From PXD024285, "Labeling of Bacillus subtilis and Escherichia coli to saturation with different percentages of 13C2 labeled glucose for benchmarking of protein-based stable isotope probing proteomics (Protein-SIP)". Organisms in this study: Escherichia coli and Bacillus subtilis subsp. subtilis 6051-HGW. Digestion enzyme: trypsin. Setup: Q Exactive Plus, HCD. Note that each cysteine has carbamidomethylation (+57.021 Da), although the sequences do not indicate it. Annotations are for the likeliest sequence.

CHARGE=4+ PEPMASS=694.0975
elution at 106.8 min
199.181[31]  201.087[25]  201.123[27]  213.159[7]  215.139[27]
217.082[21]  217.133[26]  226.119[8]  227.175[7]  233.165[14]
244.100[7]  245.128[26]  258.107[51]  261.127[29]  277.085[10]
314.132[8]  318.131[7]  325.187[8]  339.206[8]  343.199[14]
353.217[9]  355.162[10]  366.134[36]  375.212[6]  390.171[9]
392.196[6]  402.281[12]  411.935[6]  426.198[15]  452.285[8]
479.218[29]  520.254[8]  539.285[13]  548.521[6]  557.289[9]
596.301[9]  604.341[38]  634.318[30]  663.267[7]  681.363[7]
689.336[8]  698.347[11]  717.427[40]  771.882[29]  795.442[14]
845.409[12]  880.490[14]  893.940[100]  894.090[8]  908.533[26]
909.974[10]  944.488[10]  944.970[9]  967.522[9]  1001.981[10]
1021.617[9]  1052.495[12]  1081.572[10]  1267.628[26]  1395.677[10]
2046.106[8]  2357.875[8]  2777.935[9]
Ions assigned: 402.281 (y(3) +VKR), 604.341 (y(5) +SD), 717.427 (y(6) +L), 880.490 (y(7) +Y), 967.522 (y(8) +S), 1081.572 (y(9) +N), 1267.628 (y(11) +GE), 634.318 (y(11)++), 1395.677 (y(12) +Q), 698.347 (y(12)++), 771.882 (y(13)++ +F), 845.409 (y(14)++ +F), 893.940 (y(15)++ +P), 596.301 (y(15)+++), 1001.981 (y(17)++ +DT), 1052.495 (y(18)++ +T), 258.107 (b(3) +ADA), 557.289 (b(6) +ISV), 689.336 (y(12)-H2O++), 539.285 (b(6)-H2O), 201.123 (internal IS), 213.159 (internal VL), 215.139 (internal LT), 217.082 (internal TD), 217.133 (internal PF-CO), 245.128 (internal PF), 314.132 (internal DTP), 318.131 (internal TDT), 343.199 (internal DVK), 392.196 (internal PFF), 520.254 (internal PFFQ)
Suggested sequence: ADAISVLTDTPFFQGENSYLSDVKR
Match probability: 65%
Other contenders: ADALSVLTDTPFFQGENSYLSDVKR - 35%